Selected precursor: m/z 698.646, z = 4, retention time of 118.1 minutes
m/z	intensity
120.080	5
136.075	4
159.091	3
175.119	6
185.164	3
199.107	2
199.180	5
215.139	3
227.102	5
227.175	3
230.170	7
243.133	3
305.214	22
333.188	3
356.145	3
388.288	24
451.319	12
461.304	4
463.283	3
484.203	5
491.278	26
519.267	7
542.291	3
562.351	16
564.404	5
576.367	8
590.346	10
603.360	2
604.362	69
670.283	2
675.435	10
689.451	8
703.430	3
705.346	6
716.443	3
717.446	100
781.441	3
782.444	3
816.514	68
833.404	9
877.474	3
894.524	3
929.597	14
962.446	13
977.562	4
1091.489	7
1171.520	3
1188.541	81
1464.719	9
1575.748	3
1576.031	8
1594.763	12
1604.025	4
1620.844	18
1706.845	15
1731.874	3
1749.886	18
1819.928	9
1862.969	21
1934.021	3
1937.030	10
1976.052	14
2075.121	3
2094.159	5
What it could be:
* [TMTpro]-GELLVIIEK[TMTpro]PEEQWWSAR - 0.99
Monoisotopic mass: 2790.5565 Da
Bonds covered: 15 of 17
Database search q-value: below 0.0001
Precursor neutral mass: 2790.555 Da
Peaks accounted for:
159.09 imm W
175.12 y1
199.11 internal PE-CO
199.18 internal LL-CO
215.14 internal EL-CO
227.10 internal PE
227.18 internal LL
243.13 internal EL
305.21 intact tag
333.19 y3
356.15 internal PEE
463.28 a2
484.20 internal PEEQ
491.28 b2
519.27 y4
562.35 internal EK[TMTpro]
576.37 a3
604.36 b3
670.28 internal PEEQW
675.44 internal IEK[TMTpro]
689.45 a4
705.35 y5
717.45 b4
816.51 b5
833.40 y6
929.60 b6
962.45 y7
1091.49 y8
1171.52 y9-NH3
1188.54 y9
1576.03 a9
1604.03 b9
1620.84 y10
1731.87 y11-H2O
1749.89 y11
1862.97 y12
1976.05 y13
2075.12 y14

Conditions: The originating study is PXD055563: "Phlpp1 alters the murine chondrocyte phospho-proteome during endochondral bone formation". In terms of species, the sample is from Mus musculus. Experimental condition: material: chondrocytes; extract: total protein (unenriched); fraction: 09. Enzymatic digestion was performed using trypsin. Source instrument: Orbitrap Fusion Lumos.